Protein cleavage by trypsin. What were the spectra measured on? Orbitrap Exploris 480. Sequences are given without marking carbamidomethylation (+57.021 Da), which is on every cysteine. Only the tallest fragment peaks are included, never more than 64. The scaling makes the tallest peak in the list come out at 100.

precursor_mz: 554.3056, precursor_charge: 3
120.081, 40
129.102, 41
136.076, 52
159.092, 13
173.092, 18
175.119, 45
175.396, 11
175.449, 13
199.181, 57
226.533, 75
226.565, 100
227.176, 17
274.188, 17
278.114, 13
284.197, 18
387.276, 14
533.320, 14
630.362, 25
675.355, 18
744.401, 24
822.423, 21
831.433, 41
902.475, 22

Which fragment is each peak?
{"Imm-Y": 136.076, "y_1+": 175.119, "a_2+": 199.181, "b_2+": 227.176, "y_2+": 274.188, "internal-YN": 278.114, "b_3+": 284.197, "y_3+": 387.276, "y_5+": 630.362, "y_6+": 744.401, "y_7+": 831.433, "y_8+": 902.475}

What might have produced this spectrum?
#1 LIGVVYNASNNELVR - 0.99

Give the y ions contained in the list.
y1, y2, y3, y5, y6, y7 and y8.

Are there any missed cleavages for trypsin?
No missed cleavages.